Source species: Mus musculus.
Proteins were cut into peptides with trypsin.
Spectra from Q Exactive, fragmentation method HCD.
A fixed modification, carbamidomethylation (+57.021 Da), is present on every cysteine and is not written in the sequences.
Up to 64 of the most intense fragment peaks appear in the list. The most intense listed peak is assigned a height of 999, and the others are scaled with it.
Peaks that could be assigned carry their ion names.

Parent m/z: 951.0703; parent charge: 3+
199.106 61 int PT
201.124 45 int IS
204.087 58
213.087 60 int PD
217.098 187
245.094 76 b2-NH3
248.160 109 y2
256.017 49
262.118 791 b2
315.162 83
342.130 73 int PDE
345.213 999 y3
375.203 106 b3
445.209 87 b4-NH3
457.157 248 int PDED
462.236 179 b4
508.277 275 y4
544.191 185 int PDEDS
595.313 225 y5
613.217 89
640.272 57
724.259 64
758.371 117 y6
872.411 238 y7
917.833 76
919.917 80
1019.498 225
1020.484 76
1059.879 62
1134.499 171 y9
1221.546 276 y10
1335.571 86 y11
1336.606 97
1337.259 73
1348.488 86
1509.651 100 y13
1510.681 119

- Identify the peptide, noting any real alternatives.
  1. FNISPDEDSSSYSSNSDFNYSYPTK [secure, 99%]

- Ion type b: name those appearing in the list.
  b2, b3 and b4.

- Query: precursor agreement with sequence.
  The m/z should be 951.0666 in theory, so the error is +3.9 ppm.

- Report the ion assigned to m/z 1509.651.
  m/z 1509.651 = y13; the last 13 residues (SSNSDFNYSYPTK), charge 1+.